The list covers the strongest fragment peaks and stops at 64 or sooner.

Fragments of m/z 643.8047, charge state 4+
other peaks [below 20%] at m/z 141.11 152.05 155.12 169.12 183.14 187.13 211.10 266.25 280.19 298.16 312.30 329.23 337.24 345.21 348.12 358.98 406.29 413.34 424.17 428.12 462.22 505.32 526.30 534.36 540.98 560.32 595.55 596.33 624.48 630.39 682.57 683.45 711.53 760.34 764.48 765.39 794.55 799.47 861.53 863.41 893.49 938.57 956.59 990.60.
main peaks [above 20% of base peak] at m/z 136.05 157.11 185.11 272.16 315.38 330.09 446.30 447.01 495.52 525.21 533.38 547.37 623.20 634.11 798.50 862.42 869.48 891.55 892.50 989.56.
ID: APPGPLPPAASPGPPAAS(+79.97)PPAAPSS(+79.97)PR (confidence 0.60); APPGPLPPAASPGPPAAS(+79.97)PPAAPS(+79.97)SPR (confidence 0.35)
Protein's organism: Mus musculus
Peak labels, assuming the first: a_2 = 141.11; y_1-H2O = 157.11; b_2 = 169.12; b_3 = 266.25; y_2 = 272.16; y_5++ = 312.30; a_6 = 505.32; y_5-H3PO4 = 525.21; b_6 = 533.38; b_6 isotope = 534.36; y_5 = 623.20; b_7 = 630.39; y_15-H3PO4++ = 711.53; y_15++ = 760.34; y_8-H3PO4 = 764.48; y_7 = 765.39; b_9 = 798.50; b_9 isotope = 799.47; y_9-H3PO4 = 861.53; y_8 = 862.42; y_8 isotope = 863.41; b_10 = 869.48; b_11 = 956.59

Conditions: The sample was obtained from Mus musculus. Acquired on Orbitrap Fusion Lumos. Fragment m/z values are accurate only to about 0.5.